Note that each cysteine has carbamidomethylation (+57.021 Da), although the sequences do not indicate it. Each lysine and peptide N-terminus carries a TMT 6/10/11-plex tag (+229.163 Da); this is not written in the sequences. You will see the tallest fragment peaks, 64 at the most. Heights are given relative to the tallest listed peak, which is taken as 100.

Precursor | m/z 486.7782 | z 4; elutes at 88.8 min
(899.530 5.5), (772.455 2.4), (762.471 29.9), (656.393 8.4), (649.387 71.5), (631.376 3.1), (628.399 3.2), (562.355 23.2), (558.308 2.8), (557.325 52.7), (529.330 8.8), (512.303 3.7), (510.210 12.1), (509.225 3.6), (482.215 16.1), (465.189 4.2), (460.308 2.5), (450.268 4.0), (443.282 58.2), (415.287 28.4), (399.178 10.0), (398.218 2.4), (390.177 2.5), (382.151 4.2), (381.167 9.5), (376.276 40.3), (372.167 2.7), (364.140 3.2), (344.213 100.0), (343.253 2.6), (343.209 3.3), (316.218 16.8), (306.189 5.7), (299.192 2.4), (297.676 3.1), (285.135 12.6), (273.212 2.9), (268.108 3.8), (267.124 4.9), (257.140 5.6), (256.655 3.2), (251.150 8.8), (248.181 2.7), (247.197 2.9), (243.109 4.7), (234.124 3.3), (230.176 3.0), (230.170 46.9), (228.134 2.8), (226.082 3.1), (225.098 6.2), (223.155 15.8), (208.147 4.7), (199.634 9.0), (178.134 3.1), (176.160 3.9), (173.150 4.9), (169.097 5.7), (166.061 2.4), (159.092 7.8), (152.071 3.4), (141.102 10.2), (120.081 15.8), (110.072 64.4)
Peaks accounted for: Imm-H (110.072); Imm-F (120.081); Imm-W (159.092); internal HI-CO (223.155); internal VQ (228.134); tag ion (230.170); internal QN (243.109); internal HI (251.150); internal FH-CO (257.140); internal FH (285.135); a1 (316.218); b1 (344.213); y1 (376.276); internal QNF (390.177); internal FHI (398.218); internal NFH (399.178); a2 (415.287); b2 (443.282); y5²⁺ (450.268); a3 (529.330); b3 (557.325); y2 (562.355); a4 (628.399); y3-H2O (631.376); y3 (649.387); b4 (656.393); y4 (762.471); y5 (899.530)
Rank 1: NVNVQNFHISWK (prob. 99%)
Formula: C84[13C]8H140N22[15N]2O22
Calculated mass: 1943.0783 Da
Precursor error: +2.8 ppm
Bonds covered: 9 of 11
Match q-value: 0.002
Observed mass: 1943.084 Da
Residues whose order the peaks leave open: Q5-F7

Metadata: In terms of species, the sample is from Homo sapiens. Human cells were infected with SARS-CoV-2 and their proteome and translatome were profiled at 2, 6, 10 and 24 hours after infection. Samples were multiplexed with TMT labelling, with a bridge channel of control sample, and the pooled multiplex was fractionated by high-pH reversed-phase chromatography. The sample: run type: fraction series; material: cells; fraction: 8. Digestion protease: trypsin. These are HCD spectra acquired on Q Exactive HF.